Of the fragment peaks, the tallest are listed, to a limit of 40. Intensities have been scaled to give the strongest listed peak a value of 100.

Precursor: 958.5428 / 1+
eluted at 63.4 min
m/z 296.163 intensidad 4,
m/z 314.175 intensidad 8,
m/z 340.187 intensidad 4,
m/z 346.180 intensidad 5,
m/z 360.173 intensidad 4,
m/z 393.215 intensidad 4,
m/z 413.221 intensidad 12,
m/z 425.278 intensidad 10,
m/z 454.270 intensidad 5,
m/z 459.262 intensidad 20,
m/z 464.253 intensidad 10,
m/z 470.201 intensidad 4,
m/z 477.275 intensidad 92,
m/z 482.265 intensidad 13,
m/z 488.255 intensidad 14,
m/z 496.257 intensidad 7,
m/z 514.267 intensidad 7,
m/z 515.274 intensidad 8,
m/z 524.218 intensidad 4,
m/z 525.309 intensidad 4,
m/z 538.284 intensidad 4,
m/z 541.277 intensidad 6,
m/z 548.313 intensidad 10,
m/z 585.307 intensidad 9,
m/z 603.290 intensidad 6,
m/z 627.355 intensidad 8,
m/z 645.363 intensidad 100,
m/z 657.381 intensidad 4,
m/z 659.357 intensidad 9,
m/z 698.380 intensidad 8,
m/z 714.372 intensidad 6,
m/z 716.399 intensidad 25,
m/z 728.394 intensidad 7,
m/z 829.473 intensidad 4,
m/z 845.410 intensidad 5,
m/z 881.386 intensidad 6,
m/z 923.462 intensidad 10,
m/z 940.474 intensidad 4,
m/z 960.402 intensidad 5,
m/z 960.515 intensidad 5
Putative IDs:
- ELAPAPFTL (prob. 99%)
Modifications: none; Formula: C46H71N9O13; Theoretical neutral mass: 957.5171 Da; Precursor mass error: +19.2 ppm; Matched intensity: 69%; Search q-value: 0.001; Taxon: Homo sapiens
Identified fragments:
314.18  b3
346.18  int PFT
393.22  b4-H2O
413.22  int PAPF
454.27  a5
459.26  y4-H2O
464.25  b5-H2O
477.28  y4
482.27  b5
514.27  int PAPFT
548.31  y5
627.36  y6-H2O
645.36  y6
698.38  y7-H2O
716.40  y7
829.47  y8

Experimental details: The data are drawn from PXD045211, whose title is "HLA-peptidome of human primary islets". Derived from Homo sapiens. The sample: material: pancreatic islets; clinical group: non-diabetic donor; treatment: none (untreated); extract: HLA class I-bound peptides (W6/32 immunoprecipitation). No protease was used to prepare these peptides. Spectra were acquired on timsTOF SCP.